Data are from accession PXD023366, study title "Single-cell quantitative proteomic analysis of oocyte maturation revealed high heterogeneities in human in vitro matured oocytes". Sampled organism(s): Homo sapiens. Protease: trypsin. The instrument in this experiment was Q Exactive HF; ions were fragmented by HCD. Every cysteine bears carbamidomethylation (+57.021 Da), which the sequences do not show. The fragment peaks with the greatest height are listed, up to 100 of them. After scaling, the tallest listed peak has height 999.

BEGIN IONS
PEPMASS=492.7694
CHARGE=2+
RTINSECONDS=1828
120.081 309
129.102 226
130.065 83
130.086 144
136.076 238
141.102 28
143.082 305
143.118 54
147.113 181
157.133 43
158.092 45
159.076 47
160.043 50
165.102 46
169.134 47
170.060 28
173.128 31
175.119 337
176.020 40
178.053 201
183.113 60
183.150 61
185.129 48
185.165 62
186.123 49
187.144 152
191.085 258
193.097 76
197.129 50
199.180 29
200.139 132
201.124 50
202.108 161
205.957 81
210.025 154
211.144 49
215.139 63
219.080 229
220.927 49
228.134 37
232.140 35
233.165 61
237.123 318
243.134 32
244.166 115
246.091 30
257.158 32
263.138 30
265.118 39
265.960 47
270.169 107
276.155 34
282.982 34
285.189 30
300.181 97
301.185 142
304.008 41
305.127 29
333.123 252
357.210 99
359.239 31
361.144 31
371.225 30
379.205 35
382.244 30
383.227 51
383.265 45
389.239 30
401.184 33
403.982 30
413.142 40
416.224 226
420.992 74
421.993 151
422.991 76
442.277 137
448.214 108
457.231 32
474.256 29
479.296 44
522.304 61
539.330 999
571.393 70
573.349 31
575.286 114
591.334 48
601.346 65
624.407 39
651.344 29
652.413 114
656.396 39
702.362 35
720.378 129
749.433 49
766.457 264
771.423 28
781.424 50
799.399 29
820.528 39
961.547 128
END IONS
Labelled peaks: 539.33 y5 | 175.12 y1 | 766.46 y7 | 191.09 a2 | 333.12 b3 | 219.08 b2 | 442.28 y4 | 652.41 y6 | 270.17 y5++ | 522.30 y5-NH3 | 749.43 y7-NH3 | 158.09 y1-NH3 | 232.14 y2 | 305.13 a3
ID: SMNLPPLGR (near certain)
Elemental formula: C42H73N13O12S
Monoisotopic mass: 983.5222 Da
Mass error: +2.0 ppm
Matched intensity: 31%
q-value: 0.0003
Organism: Homo sapiens
Measured neutral mass: 983.524 Da
Residues whose order the peaks leave open: S1-M2, P6-L7